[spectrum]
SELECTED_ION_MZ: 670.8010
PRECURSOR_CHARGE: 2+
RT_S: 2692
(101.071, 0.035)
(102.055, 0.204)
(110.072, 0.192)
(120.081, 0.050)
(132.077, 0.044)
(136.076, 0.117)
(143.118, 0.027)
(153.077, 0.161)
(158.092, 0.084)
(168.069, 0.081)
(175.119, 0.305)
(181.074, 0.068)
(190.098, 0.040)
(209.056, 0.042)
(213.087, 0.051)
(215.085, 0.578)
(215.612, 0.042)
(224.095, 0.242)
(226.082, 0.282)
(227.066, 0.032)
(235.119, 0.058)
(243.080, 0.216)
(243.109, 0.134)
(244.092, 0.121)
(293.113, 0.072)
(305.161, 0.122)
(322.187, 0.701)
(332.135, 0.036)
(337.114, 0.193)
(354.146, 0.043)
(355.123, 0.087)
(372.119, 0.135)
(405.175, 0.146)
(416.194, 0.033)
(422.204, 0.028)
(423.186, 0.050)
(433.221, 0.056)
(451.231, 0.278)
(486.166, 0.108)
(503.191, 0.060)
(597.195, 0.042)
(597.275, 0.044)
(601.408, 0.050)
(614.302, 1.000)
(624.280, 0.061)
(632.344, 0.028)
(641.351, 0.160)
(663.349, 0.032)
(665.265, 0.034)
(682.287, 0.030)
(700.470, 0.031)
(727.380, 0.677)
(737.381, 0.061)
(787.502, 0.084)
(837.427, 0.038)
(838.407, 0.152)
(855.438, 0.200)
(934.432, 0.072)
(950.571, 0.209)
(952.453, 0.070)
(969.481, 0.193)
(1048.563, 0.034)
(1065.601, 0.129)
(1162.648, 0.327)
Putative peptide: C[+39.9949]VENQIYEFR, probability 75%; or another sequence or form, probability 25%
Measured neutral mass: 1339.587 Da
Peak annotations: 322.187: y2; 727.380: y5; 215.085: a2; 175.119: y1; 226.082: internal EN-H2O; 451.231: y3; 243.080: b2; 102.055: imm E; 855.438: y6; 969.481: y7; 838.407: y6-NH3; 243.109: internal NQ; 305.161: y2-NH3; 244.092: internal EN; 136.076: imm Y; 486.166: b4; 158.092: y1-NH3; 293.113: internal YE; 952.453: y7-NH3; 433.221: y3-H2O; 120.081: imm F; 597.195: b5-NH3; 837.427: y6-H2O; 101.071: imm Q

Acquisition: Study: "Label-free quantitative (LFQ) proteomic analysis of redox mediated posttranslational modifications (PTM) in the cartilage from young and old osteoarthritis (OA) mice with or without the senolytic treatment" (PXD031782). The sample derives from Mus musculus. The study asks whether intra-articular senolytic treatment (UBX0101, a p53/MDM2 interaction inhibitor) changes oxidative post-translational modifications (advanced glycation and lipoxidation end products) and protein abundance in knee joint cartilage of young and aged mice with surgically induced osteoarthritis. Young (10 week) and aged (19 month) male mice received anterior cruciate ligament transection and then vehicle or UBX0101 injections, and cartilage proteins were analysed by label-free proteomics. The sample: strain: C57BL/6; material: knee joint cartilage; health: osteoarthritis (anterior cruciate ligament transection). The proteins were cleaved with trypsin. The mass spectrometer was Q Exactive HF.